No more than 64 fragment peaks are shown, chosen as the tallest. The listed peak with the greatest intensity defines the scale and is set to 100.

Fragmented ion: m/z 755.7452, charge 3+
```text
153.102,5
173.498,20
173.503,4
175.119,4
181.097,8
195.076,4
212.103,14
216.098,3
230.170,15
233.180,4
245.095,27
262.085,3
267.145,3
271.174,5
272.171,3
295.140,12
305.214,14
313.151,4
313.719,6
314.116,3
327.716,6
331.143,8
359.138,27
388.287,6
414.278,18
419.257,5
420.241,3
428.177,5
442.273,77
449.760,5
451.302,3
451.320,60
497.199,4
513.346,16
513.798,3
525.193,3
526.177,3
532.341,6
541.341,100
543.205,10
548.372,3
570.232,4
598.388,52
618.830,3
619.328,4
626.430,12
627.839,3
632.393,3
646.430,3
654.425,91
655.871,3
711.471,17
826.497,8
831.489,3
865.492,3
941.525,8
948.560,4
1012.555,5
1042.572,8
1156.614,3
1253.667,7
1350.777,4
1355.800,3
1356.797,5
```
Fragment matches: 451.320 [y1] | 598.388 [y2] | 711.471 [y3] | 826.497 [y4] | 941.525 [y5] | 1042.572 [y6] | 1156.614 [y7] | 1253.667 [y8] | 442.273 [b1] | 541.341 [b2] | 271.174 [b2^2] | 654.425 [b3] | 327.716 [b3^2] | 449.760 [b5^2] | 1012.555 [b6] | 618.830 [y8-17^2] | 948.560 [b6-64] | 414.278 [a1] | 513.346 [a2] | 626.430 [a3] | 212.103 [int NP] | 216.098 [int NT] | 245.095 [int PM(ox)] | 262.085 [int M(ox)N] | 295.140 [int PNT-18] | 313.151 [int PNT] | 359.138 [int PM(ox)N] | 428.177 [int PNTD] | 543.205 [int PNTDD] | 570.232 [int PM(ox)NPN] | 305.214 [whole tag] | 619.328 [y8-17^2 iso1]
Leading candidate: (tmtpro)-HVIPM(ox)NPNTDDLFK(tmtpro)
Probability correct: 99%
PTMs: a TMTpro tag on the N-terminus, oxidation on M5 and a TMTpro tag on K14; Formula: C89[13C]14H163N21[15N]4O29S; Monoisotopic mass: 2264.2120 Da; Precursor mass error: +0.8 ppm; Bond coverage: 12 of 13; Taxon: Rattus norvegicus

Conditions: Species of origin: Rattus norvegicus. Conditions of this sample: material: whole brain. Proteolysis was carried out with trypsin. Acquired on Orbitrap Fusion with HCD.